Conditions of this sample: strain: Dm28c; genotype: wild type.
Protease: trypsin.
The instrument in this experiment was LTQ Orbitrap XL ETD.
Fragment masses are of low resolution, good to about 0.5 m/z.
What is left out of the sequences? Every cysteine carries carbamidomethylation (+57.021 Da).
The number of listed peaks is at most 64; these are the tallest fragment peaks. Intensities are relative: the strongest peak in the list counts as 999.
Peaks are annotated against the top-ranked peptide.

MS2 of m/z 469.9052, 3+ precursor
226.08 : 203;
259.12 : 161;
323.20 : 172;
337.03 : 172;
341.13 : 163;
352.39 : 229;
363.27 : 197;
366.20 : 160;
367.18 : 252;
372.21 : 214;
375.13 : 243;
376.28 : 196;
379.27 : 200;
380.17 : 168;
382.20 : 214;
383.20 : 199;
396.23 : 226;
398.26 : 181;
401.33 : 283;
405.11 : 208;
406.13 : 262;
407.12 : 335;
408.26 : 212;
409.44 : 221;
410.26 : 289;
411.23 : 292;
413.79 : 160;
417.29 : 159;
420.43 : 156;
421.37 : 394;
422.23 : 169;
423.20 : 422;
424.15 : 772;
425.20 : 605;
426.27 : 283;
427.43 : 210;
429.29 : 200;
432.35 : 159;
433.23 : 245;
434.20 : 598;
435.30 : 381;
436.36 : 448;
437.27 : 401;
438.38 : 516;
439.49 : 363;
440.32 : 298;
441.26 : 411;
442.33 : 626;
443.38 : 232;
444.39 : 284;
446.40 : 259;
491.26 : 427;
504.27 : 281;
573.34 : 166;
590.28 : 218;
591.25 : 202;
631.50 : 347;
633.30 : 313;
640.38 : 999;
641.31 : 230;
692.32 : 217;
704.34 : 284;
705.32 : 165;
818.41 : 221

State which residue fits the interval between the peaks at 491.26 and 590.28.
gap=99.02; residue=valine (V); residue mass=99.07

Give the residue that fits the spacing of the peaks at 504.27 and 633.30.
gap=129.03; residue=glutamate (E); residue mass=129.04

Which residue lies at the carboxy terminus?
K = lysine.

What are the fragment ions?
367.18 = y3 +GYK, 504.27 = y4 +H, 633.30 = y5 +E, 818.41 = y7 +NA, 640.38 = y12^2, 491.26 = b5, 590.28 = b6 +V, 631.50 = b12^2, 226.08 = b3-NH3, 704.34 = y6 or b7

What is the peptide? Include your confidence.
1) KGGTFVNAEHGYK, probability 0.99

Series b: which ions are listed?
b5, b6 and b12.